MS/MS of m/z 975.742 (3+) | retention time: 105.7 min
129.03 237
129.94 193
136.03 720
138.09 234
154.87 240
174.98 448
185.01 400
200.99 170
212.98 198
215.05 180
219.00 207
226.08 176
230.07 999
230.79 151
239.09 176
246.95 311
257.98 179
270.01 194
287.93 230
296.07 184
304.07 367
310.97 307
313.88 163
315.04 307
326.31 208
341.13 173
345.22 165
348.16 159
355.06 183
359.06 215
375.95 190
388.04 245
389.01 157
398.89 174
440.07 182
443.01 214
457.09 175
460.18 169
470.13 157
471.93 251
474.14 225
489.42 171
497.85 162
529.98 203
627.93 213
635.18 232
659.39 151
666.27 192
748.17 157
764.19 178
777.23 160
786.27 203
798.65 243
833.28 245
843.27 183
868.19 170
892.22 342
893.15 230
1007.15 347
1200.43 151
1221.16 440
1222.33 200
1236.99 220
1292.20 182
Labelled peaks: 174.98 [y1] | 304.07 [y2] | 635.18 [y5] | 764.19 [y6] | 892.22 [y7] | 1007.15 [y8] | 777.23 [y13 2+] | 833.28 [y14 2+] | 786.27 [y21 3+] | 310.97 [b2] | 440.07 [b3] | 136.03 [imm. Y] | 893.15 [y7 13C]
Interpretation: YM[Oxidation]EEM[Oxidation]ADTADAIEMATLDKEMAEER (80%); YM[Oxidation]EEMADTADAIEM[Oxidation]ATLDKEMAEER (15%)
From protein: Dynactin subunit 1 (DCTN1, Q14203); Protein positions: 293-317; Observed mass: 2924.204 Da

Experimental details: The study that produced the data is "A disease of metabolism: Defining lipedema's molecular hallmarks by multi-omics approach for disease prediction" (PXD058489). Organism of origin: Homo sapiens. Digestion of the proteins employed trypsin. Analysis was carried out on Orbitrap Fusion Lumos. Low-resolution MS/MS; allow 0.5 m/z on fragment masses.